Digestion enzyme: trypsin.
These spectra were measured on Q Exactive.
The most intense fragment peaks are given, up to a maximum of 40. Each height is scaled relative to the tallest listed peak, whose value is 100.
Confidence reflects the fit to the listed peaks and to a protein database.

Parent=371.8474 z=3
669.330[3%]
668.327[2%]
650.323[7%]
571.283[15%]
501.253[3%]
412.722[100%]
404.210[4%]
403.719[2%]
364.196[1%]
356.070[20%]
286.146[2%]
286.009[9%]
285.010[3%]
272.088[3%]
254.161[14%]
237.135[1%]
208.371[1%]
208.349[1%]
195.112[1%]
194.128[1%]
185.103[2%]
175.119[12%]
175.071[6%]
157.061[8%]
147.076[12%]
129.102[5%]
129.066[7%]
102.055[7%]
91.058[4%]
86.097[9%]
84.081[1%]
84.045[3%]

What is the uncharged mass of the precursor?
The value is 1112.520 Da, the product of (m/z − 1.00728) and 3.

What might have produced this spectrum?
SSDPRPPSDR (99%)

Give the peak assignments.
412.72 y7(2+), 571.28 y5, 254.16 PR internal, 147.08 a2, 175.12 y1, 157.06 b2-H2O, 650.32 PRPPSD internal, 175.07 b2, 404.21 y7-NH3(2+), 272.09 b3-H2O, 403.72 y7-H2O(2+), 286.15 y5(2+), 364.20 y6(2+), 195.11 PP internal

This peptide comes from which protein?
Anti-sigma factor (RAM_26550, A0A9R0P033), residues 99 to 108.

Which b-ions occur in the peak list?
b2.